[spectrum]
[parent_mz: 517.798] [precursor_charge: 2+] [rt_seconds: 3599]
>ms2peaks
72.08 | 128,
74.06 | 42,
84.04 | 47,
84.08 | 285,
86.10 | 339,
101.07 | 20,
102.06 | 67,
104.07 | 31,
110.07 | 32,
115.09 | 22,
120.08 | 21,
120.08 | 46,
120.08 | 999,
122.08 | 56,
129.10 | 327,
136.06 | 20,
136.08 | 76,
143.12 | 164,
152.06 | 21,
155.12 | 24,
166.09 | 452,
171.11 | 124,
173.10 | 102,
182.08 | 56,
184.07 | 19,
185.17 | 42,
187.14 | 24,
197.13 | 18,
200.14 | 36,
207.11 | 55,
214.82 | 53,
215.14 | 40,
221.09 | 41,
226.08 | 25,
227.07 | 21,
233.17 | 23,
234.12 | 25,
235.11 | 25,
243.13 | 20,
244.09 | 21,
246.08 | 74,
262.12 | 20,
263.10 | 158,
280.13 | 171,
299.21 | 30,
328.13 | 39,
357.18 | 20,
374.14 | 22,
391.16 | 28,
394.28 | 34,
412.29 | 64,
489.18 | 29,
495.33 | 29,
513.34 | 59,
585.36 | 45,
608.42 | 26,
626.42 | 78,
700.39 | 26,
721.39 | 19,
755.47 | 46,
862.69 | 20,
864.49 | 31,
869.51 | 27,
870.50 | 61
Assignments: y1 +F 166.09 | y2 +N 280.13 | y7 864.49 | b2 +VA 171.11 | b3 +K 299.21 | b4 +L 412.29 | b5 +T 513.34 | b6 +L 626.42 | b7 +E 755.47 | b8 +N 869.51 | y2-H2O 262.12 | y2-NH3 263.10 | y3-H2O 391.16 | b4-H2O 394.28 | b5-H2O 495.33 | b6-H2O 608.42 | a2 143.12 | internal LT-CO 187.14 | internal LT-H2O 197.13 | internal AK 200.14 | internal LT 215.14 | internal EN-H2O 226.08 | internal LE 243.13 | internal EN 244.09 | internal LEN 357.18 | immonium V 72.08 | immonium T 74.06 | immonium E-H2O 84.04 | immonium K-NH3 84.08 | immonium L/I 86.10 | immonium E 102.06 | immonium F 120.08
Possible identities:
1) VAKLTLENF (confident, 99%)
Mods: none; Molecular formula: C48H79N11O14; Theoretical neutral mass: 1033.5808 Da; Explained intensity: 71%; Bond coverage: 7 of 8; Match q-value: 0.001; Species: Homo sapiens

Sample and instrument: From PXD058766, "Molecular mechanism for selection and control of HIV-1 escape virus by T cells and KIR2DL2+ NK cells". The study's record names Homo sapiens and Human immunodeficiency virus 1. Recorded for this sample: strain: CD4.221-C*12:02; material: B lymphoblastoid cells; treatment: HIV-1 NL4-3 PolV472A infection; genotype: virus Pol V472A mutant; time: 3 days post infection; extract: HLA class I peptides (W6/32 immunoprecipitation); fraction: odd fraction pool. Peptides analyzed as is, no protease digest. MS used: Q Exactive HF.